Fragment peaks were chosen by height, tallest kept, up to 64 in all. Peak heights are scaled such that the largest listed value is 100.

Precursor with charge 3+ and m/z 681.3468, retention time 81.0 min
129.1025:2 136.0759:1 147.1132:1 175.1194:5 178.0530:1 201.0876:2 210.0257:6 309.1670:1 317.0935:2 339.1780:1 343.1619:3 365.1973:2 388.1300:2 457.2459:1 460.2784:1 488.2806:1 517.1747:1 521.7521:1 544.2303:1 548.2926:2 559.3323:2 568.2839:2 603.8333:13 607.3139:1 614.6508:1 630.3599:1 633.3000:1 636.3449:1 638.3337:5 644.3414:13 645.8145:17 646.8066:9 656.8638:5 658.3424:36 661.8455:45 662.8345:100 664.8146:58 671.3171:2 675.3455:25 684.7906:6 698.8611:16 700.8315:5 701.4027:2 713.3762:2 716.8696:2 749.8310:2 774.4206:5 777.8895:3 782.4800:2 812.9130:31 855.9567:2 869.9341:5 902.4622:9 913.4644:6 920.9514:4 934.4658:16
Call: EAAEAEERRVAEAAAAIER
Confidence: 0.90
PTMs: none | Formula: C83H140N28O32 | Error: -0.1 ppm | Matched intensity: 21% | Backbone bonds with an ion: 9 of 18 | Organism: Chlamydomonas reinhardtii | Observed mass: 2041.019 Da | Residues the ladder does not order: A3-E7, V10-E12, A16-I17
Annotation:
812.9130,y15-NH3²⁺
675.3455,p-H2O³⁺
934.4658,b18²⁺
638.3337,y18³⁺
869.9341,b17²⁺
656.8638,y12²⁺
175.1194,y1
777.8895,b15²⁺
671.3171,b12²⁺
201.0876,b2
701.4027,y7
630.3599,y6
488.2806,y4
521.7521,b9²⁺

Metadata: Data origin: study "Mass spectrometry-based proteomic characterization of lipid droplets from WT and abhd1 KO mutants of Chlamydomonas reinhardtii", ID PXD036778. Sample from Chlamydomonas reinhardtii. Conditions of this sample: material: isolated lipid droplets; treatment: nitrogen starvation; genotype: abhd1-1 knockout. Protease used: trypsin. Instrument | Q Exactive HF.